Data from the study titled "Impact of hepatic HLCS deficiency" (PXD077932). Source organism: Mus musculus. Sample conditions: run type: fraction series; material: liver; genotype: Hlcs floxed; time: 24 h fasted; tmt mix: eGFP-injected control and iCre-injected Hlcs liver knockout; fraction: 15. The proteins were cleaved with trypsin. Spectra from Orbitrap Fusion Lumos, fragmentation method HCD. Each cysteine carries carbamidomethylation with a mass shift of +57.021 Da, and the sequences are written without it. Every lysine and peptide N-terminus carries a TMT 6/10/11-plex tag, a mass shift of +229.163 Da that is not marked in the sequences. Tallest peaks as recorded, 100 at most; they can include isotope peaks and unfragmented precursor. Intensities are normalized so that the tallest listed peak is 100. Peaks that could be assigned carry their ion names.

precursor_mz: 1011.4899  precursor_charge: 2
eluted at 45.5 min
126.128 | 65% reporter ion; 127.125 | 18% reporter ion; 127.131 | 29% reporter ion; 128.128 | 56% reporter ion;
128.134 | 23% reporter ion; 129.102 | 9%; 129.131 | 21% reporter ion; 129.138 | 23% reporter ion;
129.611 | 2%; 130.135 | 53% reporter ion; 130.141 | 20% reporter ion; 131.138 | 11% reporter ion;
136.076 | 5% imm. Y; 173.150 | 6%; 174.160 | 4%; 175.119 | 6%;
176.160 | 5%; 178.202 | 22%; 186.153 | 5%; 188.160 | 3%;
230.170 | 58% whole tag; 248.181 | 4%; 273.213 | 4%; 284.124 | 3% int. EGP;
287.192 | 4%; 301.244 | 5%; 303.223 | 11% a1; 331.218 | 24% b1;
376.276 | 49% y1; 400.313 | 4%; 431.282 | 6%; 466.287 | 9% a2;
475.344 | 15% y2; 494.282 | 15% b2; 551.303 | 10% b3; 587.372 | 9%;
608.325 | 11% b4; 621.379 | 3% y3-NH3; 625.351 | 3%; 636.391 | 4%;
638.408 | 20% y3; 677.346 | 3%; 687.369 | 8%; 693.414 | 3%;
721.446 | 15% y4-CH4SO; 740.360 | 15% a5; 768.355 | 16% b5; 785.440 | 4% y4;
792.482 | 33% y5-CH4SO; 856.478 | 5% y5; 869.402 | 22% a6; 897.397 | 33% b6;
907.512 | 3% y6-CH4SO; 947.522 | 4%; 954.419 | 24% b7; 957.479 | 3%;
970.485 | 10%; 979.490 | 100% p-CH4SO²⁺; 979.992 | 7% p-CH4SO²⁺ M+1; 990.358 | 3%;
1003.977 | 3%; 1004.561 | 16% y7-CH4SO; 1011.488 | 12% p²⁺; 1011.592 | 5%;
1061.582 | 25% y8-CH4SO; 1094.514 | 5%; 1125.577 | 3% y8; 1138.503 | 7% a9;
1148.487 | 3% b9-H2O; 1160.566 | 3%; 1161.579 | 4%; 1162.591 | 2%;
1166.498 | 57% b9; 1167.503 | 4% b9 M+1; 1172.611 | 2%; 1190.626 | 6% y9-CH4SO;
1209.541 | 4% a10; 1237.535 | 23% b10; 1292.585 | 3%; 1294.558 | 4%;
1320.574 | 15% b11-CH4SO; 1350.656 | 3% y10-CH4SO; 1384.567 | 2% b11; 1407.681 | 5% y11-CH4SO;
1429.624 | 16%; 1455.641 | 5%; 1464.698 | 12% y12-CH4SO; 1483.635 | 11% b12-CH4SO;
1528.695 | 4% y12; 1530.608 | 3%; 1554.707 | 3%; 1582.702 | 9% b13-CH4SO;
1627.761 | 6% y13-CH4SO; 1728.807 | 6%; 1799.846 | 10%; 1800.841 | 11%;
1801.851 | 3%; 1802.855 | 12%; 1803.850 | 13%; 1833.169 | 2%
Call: TYGGCEGPDAM[Oxidation]YVK
Match probability: 99%
PTMs: oxidation on M11
Share of listed intensity explained: 81%
Backbone bonds with an ion: 12 of 13
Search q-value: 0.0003
Protein match: Elongin-C (Eloc, P83940)
Protein positions: 7-20
Measured neutral mass: 2020.965 Da